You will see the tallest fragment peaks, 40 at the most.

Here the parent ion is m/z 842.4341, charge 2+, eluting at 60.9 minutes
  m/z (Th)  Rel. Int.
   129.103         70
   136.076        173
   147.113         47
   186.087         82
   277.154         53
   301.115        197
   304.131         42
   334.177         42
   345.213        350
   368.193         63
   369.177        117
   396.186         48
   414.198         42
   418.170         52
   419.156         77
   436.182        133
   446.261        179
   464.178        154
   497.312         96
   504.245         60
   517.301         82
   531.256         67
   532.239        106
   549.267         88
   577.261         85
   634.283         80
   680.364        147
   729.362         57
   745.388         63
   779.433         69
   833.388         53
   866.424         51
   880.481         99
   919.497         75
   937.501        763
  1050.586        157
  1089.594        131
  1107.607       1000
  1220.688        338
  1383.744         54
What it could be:
1. GGADYLGIGTVYATPTK, 0.99
Modified residues: none; Chemical formula: C76H118N18O25; Monoisotopic mass: 1682.8516 Da; Error: +1.2 ppm; Cleavages seen: 13 of 16; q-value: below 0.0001; Neutral mass: 1682.854 Da; Order taken from the database: G1-A3, P15-T16
Matched peaks: y1-H2O = 129.103; imm. Y = 136.076; y1 = 147.113; b3 = 186.087; YL internal = 277.154; b4 = 301.115; YLG internal = 334.177; y3 = 345.213; a5 = 436.182; y4 = 446.261; b5 = 464.178; y5 = 517.301; a6 = 549.267; b6 = 577.261; b7 = 634.283; y6 = 680.364; b8-H2O = 729.362; y7 = 779.433; y8 = 880.481; y9-H2O = 919.497; y9 = 937.501; y10 = 1050.586; y11-H2O = 1089.594; y11 = 1107.607; y12 = 1220.688; y13 = 1383.744

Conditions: The origin of the sample is Sordaria macrospora. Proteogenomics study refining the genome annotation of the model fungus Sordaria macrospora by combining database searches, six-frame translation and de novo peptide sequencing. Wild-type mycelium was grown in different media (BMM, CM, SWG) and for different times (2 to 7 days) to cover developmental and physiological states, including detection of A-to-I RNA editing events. The sample: strain: R19027 (wild type); genotype: wild type; genome: PRJNA391581; material: mycelium; time: 7 days; medium: BMM liquid medium; method: trypsin digestion, pH 8. The enzyme used for digestion was trypsin.